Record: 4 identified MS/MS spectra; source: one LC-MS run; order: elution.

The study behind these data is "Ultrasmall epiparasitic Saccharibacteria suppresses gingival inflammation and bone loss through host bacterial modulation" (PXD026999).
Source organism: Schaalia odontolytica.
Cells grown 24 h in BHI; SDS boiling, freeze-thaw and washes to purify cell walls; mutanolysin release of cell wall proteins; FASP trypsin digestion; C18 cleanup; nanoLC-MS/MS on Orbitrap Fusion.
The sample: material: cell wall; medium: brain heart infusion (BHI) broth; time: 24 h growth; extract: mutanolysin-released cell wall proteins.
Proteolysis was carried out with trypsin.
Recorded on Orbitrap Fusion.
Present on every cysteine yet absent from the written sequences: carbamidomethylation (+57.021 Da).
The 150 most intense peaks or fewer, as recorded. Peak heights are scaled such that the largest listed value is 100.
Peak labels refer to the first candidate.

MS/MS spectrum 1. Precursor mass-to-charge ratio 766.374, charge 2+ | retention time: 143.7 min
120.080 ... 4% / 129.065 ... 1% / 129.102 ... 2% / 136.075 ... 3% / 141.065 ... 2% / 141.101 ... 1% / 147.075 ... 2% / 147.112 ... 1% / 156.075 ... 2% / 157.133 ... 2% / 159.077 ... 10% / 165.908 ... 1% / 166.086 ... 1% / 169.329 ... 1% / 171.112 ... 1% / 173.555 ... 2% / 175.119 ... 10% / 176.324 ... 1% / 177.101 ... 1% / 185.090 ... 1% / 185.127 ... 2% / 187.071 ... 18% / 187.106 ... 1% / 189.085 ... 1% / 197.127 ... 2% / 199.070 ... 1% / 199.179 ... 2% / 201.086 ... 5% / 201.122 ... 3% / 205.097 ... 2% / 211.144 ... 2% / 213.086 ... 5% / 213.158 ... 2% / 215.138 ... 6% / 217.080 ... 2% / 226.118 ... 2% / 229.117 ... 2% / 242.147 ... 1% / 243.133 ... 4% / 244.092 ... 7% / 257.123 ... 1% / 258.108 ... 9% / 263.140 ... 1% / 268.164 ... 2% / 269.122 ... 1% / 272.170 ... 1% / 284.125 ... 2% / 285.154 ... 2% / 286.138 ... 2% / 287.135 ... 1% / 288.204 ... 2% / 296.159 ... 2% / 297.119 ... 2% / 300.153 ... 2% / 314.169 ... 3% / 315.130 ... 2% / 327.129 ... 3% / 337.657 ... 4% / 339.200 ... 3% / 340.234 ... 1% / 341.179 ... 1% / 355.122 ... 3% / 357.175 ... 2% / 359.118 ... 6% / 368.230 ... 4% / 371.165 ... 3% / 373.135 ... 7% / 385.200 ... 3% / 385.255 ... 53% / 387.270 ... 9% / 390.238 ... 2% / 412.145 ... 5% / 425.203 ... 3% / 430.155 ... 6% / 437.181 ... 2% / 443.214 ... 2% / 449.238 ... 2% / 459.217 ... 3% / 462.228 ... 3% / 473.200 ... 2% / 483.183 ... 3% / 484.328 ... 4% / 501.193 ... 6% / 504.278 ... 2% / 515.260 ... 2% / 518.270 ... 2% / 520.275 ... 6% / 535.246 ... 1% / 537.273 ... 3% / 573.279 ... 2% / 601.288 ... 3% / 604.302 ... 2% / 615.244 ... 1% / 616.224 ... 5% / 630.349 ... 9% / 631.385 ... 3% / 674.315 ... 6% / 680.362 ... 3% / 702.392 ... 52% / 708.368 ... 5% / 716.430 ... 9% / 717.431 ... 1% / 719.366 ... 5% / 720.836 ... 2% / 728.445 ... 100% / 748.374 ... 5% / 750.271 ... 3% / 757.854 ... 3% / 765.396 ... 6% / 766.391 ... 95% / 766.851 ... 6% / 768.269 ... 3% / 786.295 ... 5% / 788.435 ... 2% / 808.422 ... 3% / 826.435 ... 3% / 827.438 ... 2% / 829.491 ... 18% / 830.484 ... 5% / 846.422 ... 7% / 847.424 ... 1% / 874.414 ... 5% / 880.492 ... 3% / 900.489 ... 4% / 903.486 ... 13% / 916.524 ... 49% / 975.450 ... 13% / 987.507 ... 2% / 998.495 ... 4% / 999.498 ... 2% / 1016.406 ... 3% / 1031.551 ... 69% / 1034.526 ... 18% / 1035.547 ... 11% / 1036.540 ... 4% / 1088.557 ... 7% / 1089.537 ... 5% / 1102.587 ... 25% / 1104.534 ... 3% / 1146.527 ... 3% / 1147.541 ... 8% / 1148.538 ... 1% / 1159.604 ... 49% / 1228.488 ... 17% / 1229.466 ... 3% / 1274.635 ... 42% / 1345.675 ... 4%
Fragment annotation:
728.445	y6
1031.551	y9
385.255	y3
1159.604	y11
916.524	y8
1274.635	y12
1102.587	y10
187.071	b2
829.491	y7
175.119	y1
159.077	a2
258.108	b3
373.135	b4
244.092	internal ADG
430.155	b5
501.193	b6
359.118	internal DGAD
786.295	b9-H2O
412.145	b5-H2O
616.224	b7
120.080	imm F
484.328	y4
1345.675	y13
368.230	y3-NH3
483.183	b6-H2O
757.854	precursor-NH3++
355.122	b4-H2O
631.385	y5
315.130	internal AADG
286.138	internal STP
473.200	a6
197.127	internal VP
288.204	y2
211.144	internal PL
129.065	internal GA
189.085	internal ST
Candidate peptides: {"N[Deamidated]AADGADSTPFVPLR": "high"}
Mods: deamidation on N1 | Bonds covered: 13 of 14

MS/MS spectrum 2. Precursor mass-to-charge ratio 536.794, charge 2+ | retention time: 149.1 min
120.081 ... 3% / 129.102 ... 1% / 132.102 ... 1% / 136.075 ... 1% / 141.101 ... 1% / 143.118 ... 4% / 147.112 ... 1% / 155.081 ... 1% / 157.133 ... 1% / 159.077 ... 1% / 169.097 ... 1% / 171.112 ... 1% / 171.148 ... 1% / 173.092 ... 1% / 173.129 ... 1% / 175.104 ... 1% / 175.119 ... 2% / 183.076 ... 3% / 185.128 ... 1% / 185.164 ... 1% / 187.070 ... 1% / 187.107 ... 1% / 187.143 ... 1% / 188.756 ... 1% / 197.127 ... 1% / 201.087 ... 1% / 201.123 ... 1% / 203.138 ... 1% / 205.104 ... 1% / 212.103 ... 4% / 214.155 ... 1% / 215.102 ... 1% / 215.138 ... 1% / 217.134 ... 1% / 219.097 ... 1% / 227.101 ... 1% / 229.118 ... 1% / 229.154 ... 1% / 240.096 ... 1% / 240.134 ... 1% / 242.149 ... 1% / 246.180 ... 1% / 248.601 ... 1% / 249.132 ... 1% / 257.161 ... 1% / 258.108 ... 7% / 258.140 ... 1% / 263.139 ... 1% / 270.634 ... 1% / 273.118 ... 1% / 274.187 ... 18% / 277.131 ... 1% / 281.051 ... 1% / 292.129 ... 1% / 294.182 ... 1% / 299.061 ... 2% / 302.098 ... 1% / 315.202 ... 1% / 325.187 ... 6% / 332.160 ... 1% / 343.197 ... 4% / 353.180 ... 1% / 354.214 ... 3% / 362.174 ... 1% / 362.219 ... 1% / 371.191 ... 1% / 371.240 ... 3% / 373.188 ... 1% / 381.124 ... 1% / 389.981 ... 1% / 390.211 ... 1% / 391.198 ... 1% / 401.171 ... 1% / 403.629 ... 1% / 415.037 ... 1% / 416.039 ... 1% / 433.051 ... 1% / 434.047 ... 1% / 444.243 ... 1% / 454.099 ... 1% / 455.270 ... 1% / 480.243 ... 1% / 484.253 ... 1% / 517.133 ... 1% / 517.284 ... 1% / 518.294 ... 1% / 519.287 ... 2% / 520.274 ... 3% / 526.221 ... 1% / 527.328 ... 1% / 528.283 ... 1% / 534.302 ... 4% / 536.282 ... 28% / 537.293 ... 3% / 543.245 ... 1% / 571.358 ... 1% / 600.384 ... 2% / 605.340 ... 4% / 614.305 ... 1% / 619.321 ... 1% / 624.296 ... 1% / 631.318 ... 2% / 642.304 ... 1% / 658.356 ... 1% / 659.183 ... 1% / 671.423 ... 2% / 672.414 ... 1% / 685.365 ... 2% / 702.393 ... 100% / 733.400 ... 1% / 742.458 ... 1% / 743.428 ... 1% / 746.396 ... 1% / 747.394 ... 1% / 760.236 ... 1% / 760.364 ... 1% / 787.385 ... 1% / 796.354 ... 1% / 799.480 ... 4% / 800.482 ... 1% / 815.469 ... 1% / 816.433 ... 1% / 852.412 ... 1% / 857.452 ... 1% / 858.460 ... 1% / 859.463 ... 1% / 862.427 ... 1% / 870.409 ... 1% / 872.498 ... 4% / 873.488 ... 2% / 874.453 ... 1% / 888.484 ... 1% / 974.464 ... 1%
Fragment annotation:
702.393	y6
274.187	y2
258.108	b3
872.498	y8
343.197	a4
534.302	y4
605.340	y5
143.118	internal GI-CO
183.076	b2-H2O
371.240	y3
354.214	y3-NH3
175.119	y1
685.365	y6-NH3
201.087	b2
240.096	b3-H2O
173.092	a2
169.097	internal PA
371.191	b4
353.180	b4-H2O
528.283	precursor-NH3++
332.160	internal PAY
257.161	y2-NH3
242.149	internal AGI
815.469	y7
141.101	internal PA-CO
171.112	internal GI
136.075	imm Y
197.127	internal PV
Candidate peptides: {"EAGIPAYPVR": "high"}
Mods: none | Bonds covered: 8 of 9 | Cleavage: one end was not made by the enzyme

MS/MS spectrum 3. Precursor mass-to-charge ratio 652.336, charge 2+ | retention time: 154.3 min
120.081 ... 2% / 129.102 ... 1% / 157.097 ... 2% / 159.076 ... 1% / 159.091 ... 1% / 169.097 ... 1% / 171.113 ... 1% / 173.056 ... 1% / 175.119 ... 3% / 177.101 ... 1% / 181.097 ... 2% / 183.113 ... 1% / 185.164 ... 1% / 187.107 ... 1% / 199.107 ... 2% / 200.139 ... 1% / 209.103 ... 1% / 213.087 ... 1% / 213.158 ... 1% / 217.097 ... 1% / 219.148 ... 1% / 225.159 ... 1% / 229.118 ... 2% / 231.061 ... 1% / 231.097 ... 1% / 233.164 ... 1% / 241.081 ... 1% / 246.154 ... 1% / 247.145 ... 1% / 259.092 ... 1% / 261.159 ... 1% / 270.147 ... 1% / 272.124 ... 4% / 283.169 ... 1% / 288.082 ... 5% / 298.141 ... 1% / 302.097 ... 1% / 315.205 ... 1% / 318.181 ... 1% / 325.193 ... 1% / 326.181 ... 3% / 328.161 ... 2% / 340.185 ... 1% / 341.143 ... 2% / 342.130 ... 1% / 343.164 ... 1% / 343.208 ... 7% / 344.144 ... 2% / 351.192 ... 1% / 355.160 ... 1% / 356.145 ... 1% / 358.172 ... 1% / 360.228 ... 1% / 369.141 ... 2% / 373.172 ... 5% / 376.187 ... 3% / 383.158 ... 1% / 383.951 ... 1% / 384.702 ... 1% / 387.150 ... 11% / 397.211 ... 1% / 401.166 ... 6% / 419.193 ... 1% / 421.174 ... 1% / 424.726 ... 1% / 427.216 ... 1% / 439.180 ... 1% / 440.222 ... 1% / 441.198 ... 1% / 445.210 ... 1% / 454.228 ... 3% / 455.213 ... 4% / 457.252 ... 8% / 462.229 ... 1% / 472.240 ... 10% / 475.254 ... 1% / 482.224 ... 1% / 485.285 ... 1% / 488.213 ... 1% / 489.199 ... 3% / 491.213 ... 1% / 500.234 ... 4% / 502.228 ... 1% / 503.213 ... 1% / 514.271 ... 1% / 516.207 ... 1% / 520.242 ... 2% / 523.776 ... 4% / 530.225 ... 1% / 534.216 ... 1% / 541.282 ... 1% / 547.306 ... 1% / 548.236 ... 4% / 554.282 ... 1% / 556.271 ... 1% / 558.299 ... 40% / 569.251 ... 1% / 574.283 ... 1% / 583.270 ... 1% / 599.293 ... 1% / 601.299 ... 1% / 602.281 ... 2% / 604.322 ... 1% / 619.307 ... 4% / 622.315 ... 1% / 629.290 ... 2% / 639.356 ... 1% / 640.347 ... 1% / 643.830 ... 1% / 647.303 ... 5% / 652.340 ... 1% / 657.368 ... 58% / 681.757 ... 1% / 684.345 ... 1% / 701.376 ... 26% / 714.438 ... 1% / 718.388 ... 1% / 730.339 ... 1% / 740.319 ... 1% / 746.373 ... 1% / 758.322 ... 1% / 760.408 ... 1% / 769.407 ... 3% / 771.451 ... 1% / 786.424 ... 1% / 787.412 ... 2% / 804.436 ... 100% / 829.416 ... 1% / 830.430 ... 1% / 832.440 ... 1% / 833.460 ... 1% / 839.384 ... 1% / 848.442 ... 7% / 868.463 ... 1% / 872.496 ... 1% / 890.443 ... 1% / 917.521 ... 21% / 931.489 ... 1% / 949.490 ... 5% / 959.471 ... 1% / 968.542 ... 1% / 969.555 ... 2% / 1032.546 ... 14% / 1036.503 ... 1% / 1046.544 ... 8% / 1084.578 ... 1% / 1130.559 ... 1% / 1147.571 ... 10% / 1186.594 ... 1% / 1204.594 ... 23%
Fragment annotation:
804.436	y7
657.368	y6
558.299	y5
1204.594	y11
917.521	y8
1032.546	y9
387.150	b4
1147.571	y10
472.240	a5
457.252	y4
343.208	y3
401.166	internal GDDL
647.303	b6
288.082	internal GDD
500.234	b5
619.307	a6
272.124	b3
326.181	y3-NH3
175.119	y1
376.187	internal DLF
344.144	internal DDL
157.097	b2
629.290	b6-H2O
787.412	y7-NH3
369.141	b4-H2O
229.118	internal DL
120.081	imm F
482.224	b5-H2O
440.222	y4-NH3
475.254	internal DLFV
247.145	internal FV
261.159	internal LF
129.102	a2
169.097	internal PA
786.424	y7-H2O
639.356	y6-H2O
1186.594	y11-H2O
219.148	internal FV-CO
746.373	b7
231.061	internal DD
829.416	b8-H2O
233.164	internal LF-CO
491.213	internal DDLF
360.228	internal LFV
173.056	internal GD
246.154	y2
Candidate peptides: {"VGDDLFVTNPAR": "high"}
Mods: none | Bonds covered: 11 of 11 | Cleavage: one end was not made by the enzyme

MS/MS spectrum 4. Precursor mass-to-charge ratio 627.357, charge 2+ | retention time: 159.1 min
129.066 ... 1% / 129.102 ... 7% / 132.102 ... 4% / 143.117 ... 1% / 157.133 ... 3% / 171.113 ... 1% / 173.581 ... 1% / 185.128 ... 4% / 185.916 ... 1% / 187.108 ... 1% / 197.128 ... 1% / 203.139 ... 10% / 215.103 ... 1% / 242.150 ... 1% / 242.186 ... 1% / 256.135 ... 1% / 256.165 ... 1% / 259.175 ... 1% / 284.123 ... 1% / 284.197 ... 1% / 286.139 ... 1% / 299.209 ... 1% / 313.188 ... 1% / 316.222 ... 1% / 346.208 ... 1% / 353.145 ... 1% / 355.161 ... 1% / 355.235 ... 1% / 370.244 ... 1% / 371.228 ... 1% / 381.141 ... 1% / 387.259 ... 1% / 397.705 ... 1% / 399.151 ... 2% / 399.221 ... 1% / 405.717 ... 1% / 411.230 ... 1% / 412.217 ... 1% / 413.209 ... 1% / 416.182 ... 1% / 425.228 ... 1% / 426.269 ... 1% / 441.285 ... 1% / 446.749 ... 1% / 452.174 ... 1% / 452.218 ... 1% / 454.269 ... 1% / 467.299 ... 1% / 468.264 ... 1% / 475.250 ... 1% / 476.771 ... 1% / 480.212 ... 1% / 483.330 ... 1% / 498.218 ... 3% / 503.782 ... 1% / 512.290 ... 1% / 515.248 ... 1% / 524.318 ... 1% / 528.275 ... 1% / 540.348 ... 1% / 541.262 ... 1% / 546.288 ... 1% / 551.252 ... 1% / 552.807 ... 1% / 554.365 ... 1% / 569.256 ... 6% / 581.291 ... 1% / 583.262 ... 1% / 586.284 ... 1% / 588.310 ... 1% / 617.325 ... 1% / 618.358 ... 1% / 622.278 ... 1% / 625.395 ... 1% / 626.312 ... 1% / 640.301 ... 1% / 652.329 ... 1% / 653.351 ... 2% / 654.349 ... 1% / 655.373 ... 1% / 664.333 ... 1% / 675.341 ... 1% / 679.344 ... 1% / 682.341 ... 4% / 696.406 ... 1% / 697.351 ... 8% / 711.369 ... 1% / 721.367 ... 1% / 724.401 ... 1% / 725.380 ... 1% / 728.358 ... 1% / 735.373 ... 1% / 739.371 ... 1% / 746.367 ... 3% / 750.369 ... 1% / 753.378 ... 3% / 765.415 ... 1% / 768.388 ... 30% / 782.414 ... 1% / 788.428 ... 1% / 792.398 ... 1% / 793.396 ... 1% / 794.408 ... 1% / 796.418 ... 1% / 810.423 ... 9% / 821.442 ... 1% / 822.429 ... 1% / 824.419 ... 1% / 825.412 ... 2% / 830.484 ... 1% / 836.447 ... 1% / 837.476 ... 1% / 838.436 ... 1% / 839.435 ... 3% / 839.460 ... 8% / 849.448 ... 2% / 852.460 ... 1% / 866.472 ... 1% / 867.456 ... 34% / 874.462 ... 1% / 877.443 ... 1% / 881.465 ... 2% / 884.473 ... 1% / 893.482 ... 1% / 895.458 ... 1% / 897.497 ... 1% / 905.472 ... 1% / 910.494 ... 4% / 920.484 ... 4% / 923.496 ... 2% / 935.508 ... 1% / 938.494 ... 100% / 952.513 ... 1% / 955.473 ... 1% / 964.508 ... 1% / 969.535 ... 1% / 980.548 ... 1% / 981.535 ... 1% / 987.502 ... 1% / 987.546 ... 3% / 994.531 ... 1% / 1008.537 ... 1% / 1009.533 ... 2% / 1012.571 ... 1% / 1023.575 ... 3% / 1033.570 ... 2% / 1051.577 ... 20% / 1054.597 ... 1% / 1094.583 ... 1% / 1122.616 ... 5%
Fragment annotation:
938.494	b10
867.456	b9
768.388	b8
1051.577	b11
203.139	y2
839.460	a9
569.256	internal PGEDVA
1122.616	b12
910.494	a10
920.484	b10-H2O
185.128	y2-H2O
132.102	y1
498.218	internal PGEDV
1023.575	a11
399.151	internal PGED
849.448	b9-H2O
1033.570	b11-H2O
370.244	b4
284.123	internal PGE
884.473	y9
242.186	internal LK
316.222	y3
256.165	internal ALA
286.139	internal DVA
242.150	b3
399.221	internal DVAL
299.209	internal GLK
215.103	internal DV
187.108	internal DV-CO
1012.571	y10
524.318	b6
467.299	b5
552.807	b12-H2O++
618.358	precursor-H2O++
425.228	b9-H2O++
355.235	internal VALA
129.066	b2
412.217	internal KPGE
284.197	internal VAL
387.259	y4
171.113	internal GL
143.117	internal GL-CO
Candidate peptides: {"AGLKPGEDVALAL": "high"}
Mods: none | Bonds covered: 10 of 12 | Cleavage: one end was not made by the enzyme